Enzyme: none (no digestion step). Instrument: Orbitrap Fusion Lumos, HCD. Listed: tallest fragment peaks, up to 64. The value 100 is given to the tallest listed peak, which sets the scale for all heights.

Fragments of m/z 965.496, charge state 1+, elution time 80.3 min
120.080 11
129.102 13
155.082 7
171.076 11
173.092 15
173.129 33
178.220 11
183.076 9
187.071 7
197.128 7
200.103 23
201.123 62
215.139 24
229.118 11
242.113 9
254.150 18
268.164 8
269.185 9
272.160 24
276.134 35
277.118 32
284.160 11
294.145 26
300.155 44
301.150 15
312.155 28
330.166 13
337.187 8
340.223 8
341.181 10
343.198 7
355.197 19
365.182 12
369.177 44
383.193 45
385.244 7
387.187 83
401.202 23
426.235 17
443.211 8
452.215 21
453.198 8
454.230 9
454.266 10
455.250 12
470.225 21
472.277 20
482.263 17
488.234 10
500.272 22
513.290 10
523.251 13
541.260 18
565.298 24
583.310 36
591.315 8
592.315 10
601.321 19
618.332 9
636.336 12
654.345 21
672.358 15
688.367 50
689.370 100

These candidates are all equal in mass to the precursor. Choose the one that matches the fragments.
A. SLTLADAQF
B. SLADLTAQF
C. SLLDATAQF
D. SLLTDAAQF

Final answer: B, SLADLTAQF. For the b and y ions, the match counts are 5 for A, 8 for B, 6 for C and 5 for D.

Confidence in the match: 99%
Matched peaks:
294.145: y2
365.182: y3
201.123: b2
272.160: b3
387.187: b4
500.272: b5
601.321: b6
672.358: b7
276.134: y2-H2O
369.177: b4-H2O
482.263: b5-H2O
583.310: b6-H2O
654.345: b7-H2O
173.129: a2
472.277: a5
300.155: int. LAD
301.150: int. TAQ
312.155: int. DLT-H2O
330.166: int. DLT
401.202: int. ADLT
120.080: immonium F